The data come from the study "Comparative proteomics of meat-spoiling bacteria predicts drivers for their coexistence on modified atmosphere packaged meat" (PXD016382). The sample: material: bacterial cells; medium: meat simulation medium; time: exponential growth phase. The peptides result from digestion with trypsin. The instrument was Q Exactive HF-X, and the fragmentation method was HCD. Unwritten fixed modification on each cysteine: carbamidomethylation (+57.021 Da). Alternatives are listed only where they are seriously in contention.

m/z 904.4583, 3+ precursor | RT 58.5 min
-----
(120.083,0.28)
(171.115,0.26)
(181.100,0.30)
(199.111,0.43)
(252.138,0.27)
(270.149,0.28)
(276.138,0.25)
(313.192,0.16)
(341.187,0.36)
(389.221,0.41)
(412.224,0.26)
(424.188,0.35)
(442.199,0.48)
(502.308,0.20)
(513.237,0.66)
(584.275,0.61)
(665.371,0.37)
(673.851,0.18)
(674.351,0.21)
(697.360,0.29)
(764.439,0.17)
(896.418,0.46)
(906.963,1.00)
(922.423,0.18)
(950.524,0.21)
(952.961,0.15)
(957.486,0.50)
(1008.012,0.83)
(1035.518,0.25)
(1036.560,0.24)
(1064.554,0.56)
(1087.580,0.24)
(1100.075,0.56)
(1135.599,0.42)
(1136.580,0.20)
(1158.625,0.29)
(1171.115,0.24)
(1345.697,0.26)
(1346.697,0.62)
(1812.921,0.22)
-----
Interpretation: GDPTAAALTTPEEEAVAHWVYLNQK, firm, 99%
Monoisotopic mass: 2710.3239 Da
Error: +10.8 ppm
Explained intensity: 76%
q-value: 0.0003
Source protein: histidine kinase (kdpD, A0A1D2KNF9)
Protein positions: 565-589
Taxon: Brochothrix thermosphacta
Order taken from the database: G1-T4, P11-V16, N23-K25
Assigned peaks: 171.12 = int(AV); 181.10 = int(PT-18); 199.11 = int(PT); 252.14 = int(PTA-18); 270.15 = int(PTA); 341.19 = int(PTAA); 389.22 = y3; 412.22 = int(PTAAA); 424.19 = b5-18; 442.20 = b5; 502.31 = y4; 513.24 = b6; 584.28 = b7; 665.37 = y5; 697.36 = b8; 764.44 = y6; 906.96 = y15(2+); 950.52 = y7; 957.49 = y16(2+); 1008.01 = y17(2+); 1064.55 = y18(2+); 1087.58 = y8; 1100.08 = y19(2+); 1135.60 = y20(2+); 1158.63 = y9; 1171.12 = y21(2+); 1812.92 = y15